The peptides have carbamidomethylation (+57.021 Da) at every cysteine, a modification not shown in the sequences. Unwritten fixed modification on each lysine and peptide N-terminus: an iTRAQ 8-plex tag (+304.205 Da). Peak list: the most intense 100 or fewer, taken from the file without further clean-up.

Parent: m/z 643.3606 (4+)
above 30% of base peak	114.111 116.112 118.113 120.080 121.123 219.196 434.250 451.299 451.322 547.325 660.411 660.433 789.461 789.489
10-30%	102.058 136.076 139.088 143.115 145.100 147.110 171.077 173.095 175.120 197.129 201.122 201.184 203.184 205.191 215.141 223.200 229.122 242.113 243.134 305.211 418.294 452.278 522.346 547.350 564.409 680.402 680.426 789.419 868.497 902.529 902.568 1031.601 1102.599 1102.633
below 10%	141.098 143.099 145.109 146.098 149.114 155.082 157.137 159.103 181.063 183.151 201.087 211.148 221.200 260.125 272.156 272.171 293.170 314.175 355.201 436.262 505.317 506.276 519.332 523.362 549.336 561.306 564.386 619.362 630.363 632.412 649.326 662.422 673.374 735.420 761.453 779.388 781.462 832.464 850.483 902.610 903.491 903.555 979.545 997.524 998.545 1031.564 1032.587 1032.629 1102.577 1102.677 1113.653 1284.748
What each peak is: y1 (451.322) | y2 (522.346) | y4 (680.426) | y5 (781.462) | y6 (868.497) | b1 (434.250) | b2 (547.350) | b3 (660.433) | b4 (789.461) | b5 (902.568) | b6 (1031.601) | b7 (1102.633) | y4-H2O (662.422) | y6-H2O (850.483) | y7-H2O (979.545) | b9-H2O (1284.748) | internal STA-H2O (242.113) | internal STA (260.125) | internal LEA (314.175) | intact tag (305.211) | tag reporter (114.111) | tag reporter (116.112) | tag reporter (118.113) | tag reporter (121.123)
Best match: ELLELEALSTAVESTGTAK, probability 99%
Mods: only the fixed ones
Elemental formula: C98[13C]14H192N26[15N]2O39
Precursor error: -7.0 ppm
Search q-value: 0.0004
Precursor neutral mass: 2569.413 Da
Stretches of unproven order: L8-E13, G16-T17

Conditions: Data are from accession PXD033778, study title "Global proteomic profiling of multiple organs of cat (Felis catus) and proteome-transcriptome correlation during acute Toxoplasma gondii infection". The sample derives from Felis catus. The sample: time: 7 days post-infection. Proteins were subjected to digestion with trypsin. The mass spectrometer was TripleTOF 5600.